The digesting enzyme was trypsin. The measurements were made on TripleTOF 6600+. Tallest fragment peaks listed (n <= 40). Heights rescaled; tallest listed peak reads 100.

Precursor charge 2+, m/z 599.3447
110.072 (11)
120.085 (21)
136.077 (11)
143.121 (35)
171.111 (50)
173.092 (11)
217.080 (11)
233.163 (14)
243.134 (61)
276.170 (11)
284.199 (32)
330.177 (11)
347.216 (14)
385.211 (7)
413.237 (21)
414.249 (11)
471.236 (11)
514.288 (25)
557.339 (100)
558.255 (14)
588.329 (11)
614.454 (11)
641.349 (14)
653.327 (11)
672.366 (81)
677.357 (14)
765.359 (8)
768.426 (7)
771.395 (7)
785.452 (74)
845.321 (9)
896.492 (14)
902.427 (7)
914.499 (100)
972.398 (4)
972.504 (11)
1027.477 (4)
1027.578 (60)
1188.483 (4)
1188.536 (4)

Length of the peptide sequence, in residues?
The peptide has 11 residues.

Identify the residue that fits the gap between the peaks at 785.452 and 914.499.
Gap of 129.047 observed, consistent with residue mass 129.043 for glutamate (E).

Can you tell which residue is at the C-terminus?
Arginine (R)

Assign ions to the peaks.
- 276.170: y_2 +TR
- 557.339: y_5 +PLA
- 672.366: y_6 +D
- 785.452: y_7 +L
- 914.499: y_8 +E
- 1027.578: y_9 +L
- 514.288: y_9^2+
- 171.111: b_2 +AV
- 284.199: b_3 +L
- 413.237: b_4 +E
- 641.349: b_6 +LD
- 330.177: y_3-NH3
- 768.426: y_7-NH3
- 896.492: y_8-H2O
- 143.121: a_2
- 173.092: internal AT
- 243.134: internal LE

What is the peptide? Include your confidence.
AVLELDPLATR
Match confidence: very strong

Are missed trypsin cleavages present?
None were missed.